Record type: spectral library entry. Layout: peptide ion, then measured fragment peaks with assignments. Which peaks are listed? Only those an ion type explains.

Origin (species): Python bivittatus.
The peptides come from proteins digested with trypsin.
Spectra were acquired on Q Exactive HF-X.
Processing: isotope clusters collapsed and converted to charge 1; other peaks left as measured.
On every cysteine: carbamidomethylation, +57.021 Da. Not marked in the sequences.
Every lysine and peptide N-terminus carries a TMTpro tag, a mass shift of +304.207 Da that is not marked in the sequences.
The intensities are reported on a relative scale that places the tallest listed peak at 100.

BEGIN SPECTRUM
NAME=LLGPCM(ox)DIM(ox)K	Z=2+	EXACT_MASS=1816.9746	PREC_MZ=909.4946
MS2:
418.2984=100.0 "b1"
531.3826=66.3 "b2"
451.3198=42.5 "y1"
588.4041=37.5 "b3"
305.2142=35.9 "intact tag"
1223.6083=30.6 "y8-64"
390.3033=28.0 "a1"
534.3570=24.8 "y2-64"
1166.5861=22.5 "y7-64"
1043.5509=21.4 "b7-64"
1336.6918=20.6 "y9-64"
647.4407=17.7 "y3-64"
711.4393=14.8 "y3"
1107.5491=12.9 "b7"
598.3550=12.8 "y2"
1287.6064=10.0 "y8"
1156.6335=9.4 "b8-64"
762.4681=7.7 "y4-64"
1192.6360=7.4 "a8"
503.3881=7.1 "a2"
1400.6925=7.1 "y9"
1220.6350=6.4 "b8"
1303.6683=5.7 "b9-64"
1230.5797=5.5 "y7"
520.1514=2.8 "int. PCM(ox)D"
END SPECTRUM
Est. probability: 99%